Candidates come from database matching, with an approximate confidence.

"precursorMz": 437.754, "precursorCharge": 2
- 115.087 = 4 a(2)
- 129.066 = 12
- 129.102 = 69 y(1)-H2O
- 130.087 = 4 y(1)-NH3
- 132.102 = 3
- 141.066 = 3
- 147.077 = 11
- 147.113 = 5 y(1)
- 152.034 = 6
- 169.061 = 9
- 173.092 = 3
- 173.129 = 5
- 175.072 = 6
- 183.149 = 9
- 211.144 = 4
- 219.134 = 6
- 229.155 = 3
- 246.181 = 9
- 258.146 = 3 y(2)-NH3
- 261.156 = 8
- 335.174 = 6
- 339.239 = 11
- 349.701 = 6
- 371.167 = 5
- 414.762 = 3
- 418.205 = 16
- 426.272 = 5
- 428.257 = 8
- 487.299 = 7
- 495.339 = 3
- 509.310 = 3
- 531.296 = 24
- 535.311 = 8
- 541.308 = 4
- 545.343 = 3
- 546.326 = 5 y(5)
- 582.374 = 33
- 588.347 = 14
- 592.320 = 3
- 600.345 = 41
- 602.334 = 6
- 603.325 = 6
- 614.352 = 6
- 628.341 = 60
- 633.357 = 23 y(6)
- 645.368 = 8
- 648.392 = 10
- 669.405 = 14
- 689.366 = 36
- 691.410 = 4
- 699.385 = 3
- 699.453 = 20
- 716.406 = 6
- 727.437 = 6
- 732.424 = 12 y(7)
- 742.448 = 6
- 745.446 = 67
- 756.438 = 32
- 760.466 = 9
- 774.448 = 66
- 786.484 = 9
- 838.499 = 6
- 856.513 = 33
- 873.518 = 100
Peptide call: AAVSSIAQK
Reliability: probable
Close rivals: none close
Calculated monoisotopic mass: 873.4920 Da
Share of listed intensity explained: 13%
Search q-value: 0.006
From protein: NADH-ubiquinone oxidoreductase 75 kDa subunit, mitochondrial (NDUFS1, P28331)
Protein positions: 491-499
Taxon: Homo sapiens

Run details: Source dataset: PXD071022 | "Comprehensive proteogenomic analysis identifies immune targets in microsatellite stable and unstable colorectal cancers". This one is from Homo sapiens. The peptides under study were measured in the absence of a protease digestion step. The instrument was Orbitrap Ascend.